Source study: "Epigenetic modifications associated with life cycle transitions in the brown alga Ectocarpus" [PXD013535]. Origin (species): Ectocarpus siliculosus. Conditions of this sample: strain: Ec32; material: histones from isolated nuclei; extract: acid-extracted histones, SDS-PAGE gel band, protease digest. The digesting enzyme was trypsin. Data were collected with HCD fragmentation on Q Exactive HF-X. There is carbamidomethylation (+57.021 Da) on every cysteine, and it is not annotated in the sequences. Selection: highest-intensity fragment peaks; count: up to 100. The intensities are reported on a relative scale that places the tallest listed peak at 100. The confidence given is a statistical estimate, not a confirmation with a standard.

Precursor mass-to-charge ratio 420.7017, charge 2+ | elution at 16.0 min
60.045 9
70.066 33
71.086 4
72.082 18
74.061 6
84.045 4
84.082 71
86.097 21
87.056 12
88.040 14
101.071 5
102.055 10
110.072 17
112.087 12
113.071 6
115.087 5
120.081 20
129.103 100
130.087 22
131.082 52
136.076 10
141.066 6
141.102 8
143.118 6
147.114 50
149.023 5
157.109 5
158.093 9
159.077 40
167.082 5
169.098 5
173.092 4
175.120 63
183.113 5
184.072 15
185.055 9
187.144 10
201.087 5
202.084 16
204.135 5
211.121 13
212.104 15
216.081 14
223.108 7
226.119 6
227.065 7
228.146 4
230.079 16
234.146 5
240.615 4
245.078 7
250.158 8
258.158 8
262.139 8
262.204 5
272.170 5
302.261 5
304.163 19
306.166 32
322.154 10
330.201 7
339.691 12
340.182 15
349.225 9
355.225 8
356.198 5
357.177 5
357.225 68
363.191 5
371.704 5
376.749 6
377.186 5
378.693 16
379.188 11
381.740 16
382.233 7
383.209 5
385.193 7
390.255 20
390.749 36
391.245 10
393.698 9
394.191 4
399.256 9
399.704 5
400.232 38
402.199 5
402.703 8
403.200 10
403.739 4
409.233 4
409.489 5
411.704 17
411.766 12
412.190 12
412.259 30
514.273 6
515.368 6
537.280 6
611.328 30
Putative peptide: NDPNPQR (prob. 70%)
Matched peaks: y1 175.120, y3 400.232, imm(P) 70.066, y5(2+) 306.166, y5 611.328, precursor-18(2+) 411.704, b2 230.079, a2 202.084, imm(D) 88.040, precursor-17(2+) 412.190, imm(R-17) 112.087, a1 87.056, y1-17 158.093, y4 514.273, y3-17 383.209, y1-18 157.109, imm(Q) 101.071, imm(Q-17) 84.045